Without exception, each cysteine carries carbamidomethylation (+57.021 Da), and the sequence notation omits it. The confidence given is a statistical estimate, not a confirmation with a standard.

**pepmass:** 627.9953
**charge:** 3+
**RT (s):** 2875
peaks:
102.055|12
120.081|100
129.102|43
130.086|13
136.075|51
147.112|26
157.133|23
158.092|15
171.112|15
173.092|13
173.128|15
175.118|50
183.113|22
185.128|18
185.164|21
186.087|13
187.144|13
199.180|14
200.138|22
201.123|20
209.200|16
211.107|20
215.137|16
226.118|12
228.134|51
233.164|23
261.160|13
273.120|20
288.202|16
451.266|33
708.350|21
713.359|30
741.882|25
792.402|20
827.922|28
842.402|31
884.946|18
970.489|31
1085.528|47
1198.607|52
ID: INATGNILDKEFDYLR (prob. 99%)
Formula: C84H132N22O27
Calculated monoisotopic mass: 1880.9632 Da
Share of listed intensity explained: 67%
Backbone bonds with an ion: 12 of 15
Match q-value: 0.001
Neutral mass: 1880.964 Da
Interpreted peaks:
m/z 102.055: imm. E
m/z 120.081: imm. F
m/z 136.075: imm. Y
m/z 158.092: y1-NH3
m/z 173.092: internal AT
m/z 175.118: y1
m/z 186.087: internal NA
m/z 200.138: a2
m/z 211.107: b2-NH3
m/z 228.134: b2
m/z 273.120: internal TGN
m/z 288.202: y2
m/z 451.266: y3
m/z 713.359: y5
m/z 741.882: y12++
m/z 792.402: y13++
m/z 827.922: y14++
m/z 842.402: y6
m/z 884.946: y15++
m/z 970.489: y7
m/z 1085.528: y8
m/z 1198.607: y9

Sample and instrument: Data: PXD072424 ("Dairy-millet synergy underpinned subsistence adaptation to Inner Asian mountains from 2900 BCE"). Sample details: organism: Homo sapiens; material: dental calculus; extract: EDTA demineralization, FASP tryptic digest. The proteins had been digested by trypsin. Instrument for these spectra: Q Exactive HF.